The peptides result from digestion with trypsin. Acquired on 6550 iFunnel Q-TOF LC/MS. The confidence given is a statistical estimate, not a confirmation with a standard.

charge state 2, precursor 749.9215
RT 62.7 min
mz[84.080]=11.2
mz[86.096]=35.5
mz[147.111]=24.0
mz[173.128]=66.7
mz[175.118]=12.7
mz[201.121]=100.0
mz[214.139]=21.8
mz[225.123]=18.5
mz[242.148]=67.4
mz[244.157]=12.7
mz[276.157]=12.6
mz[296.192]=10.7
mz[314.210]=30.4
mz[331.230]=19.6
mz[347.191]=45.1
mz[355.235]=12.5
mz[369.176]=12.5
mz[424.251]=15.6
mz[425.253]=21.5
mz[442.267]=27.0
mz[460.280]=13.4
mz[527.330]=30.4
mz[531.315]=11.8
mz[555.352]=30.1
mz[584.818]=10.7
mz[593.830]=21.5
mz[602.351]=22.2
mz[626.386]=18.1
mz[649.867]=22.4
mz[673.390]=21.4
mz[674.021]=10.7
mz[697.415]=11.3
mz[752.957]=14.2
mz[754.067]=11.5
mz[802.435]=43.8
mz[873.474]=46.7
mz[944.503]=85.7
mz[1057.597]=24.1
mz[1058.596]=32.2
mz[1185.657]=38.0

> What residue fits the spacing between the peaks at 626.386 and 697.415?
The distance between the peaks is 71.029, which fits the residue mass of alanine (A), 71.037.

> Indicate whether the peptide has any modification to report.
The answer is no.

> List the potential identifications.
SLLQLAAEAAALAEK
Conf.: high

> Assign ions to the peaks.
b2+ = 201.121 | y10+ = 944.503 | LQ internal = 242.148 | a2+ = 173.128 | y9+ = 873.474 | y3+ = 347.191 | y8+ = 802.435 | y12+ = 1185.657 | imm(L/I) = 86.096 | b3+ = 314.210 | b5+ = 555.352 | b4+ = 442.267 | y11+ = 1057.597 | y1+ = 147.111 | y13++ = 649.867 | y6+ = 602.351 | y7+ = 673.390 | b6+ = 626.386 | b4-H2O+ = 424.251 | y4+ = 460.280 | y2+ = 276.157 | LLQ internal = 355.235 | y5+ = 531.315 | b7+ = 697.415 | imm(K-NH3) = 84.080 | b3-H2O+ = 296.192 | y12-NH3++ = 584.818

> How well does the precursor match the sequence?
The calculated m/z equals 749.9274; accordingly, the error equals -7.9 ppm.

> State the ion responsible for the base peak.
m/z 201.121 is labelled b2+, which refers to the first 2 residues (SL), charge 1+.

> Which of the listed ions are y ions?
y1, y2, y3, y4, y5, y6, y7, y8, y9, y10, y11, y12 and y13.